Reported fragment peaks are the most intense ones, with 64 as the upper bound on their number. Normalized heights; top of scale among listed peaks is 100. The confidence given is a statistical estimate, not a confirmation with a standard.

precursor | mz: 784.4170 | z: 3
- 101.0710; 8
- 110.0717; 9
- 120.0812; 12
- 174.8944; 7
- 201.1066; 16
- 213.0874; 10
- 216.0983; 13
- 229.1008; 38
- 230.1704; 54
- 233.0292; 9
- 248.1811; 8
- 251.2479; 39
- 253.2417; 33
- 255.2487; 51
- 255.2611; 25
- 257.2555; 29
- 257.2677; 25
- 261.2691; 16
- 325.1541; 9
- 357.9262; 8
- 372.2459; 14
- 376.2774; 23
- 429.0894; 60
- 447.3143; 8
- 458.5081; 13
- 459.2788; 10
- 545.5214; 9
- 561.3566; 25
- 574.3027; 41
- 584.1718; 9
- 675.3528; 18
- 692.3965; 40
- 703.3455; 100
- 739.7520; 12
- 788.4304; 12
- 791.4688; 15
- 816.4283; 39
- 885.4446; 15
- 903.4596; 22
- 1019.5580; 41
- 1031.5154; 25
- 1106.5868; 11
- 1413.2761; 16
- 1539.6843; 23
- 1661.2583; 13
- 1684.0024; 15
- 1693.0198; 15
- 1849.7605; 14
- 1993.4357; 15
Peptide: [TMT6plex]-AASDELSQTISPMVMNAK[TMT6plex], very strong
PTMs: a TMT 6/10/11-plex tag on the N-terminus and a TMT 6/10/11-plex tag on K18; Chemical formula: C94[13C]8H173N23[15N]2O33S2; Theoretical neutral mass: 2350.2278 Da; Precursor mass error: +0.6 ppm; Share of listed intensity explained: 48%; Bond coverage: 14 of 17; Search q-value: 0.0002; From protein: Vinculin (A0A3Q2EI91); Order not fixed by the main ion series: A1-A2, T9-I10, P12-M13
Identified fragments: 703.3455 (b5) | 230.1704 (tag ion) | 1019.5580 (y7) | 574.3027 (b4) | 692.3965 (y4) | 816.4283 (b6) | 561.3566 (y3) | 1031.5154 (b8) | 376.2774 (y1) | 903.4596 (b7) | 675.3528 (a5) | 791.4688 (y5) | 885.4446 (b7-H2O) | 372.2459 (b2) | 788.4304 (a6) | 1106.5868 (y8) | 459.2788 (b3) | 101.0710 (imm Q) | 447.3143 (y2)

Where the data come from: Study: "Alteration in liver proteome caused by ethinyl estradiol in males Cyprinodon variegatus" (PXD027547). The sample under study is from Cyprinodon variegatus. Recorded for this sample: run type: fraction series; material: liver; sex: male; TMT mix: 5 ethinyl estradiol 100 ng/L pools and 5 solvent control (DMSO) pools; time: 7 days exposure. The enzyme used for digestion was trypsin. The peptides were measured on LTQ Orbitrap Elite.